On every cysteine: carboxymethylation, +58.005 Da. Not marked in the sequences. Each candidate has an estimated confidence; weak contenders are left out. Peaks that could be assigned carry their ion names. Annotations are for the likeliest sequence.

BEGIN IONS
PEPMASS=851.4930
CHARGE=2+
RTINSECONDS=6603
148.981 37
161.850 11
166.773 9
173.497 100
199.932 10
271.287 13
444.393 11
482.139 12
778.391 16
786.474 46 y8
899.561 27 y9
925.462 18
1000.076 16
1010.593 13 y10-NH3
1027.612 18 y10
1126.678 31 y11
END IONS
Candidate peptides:
  LAYDIVQLPTGLTGIK, 90%
Modifications: none | Molecular formula: C79H132N18O23 | Calculated monoisotopic mass: 1700.9713 Da | Mass error: +0.1 ppm | Cleavages seen: 4 of 15 | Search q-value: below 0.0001 | Neutral mass: 1700.971 Da | Residues the ladder does not order: L1-I5, P9-K16

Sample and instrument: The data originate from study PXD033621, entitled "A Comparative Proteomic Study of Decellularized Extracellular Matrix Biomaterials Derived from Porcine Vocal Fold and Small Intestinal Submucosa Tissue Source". organism=Sus scrofa. The digesting enzyme was trypsin. MS instrument: Orbitrap Fusion.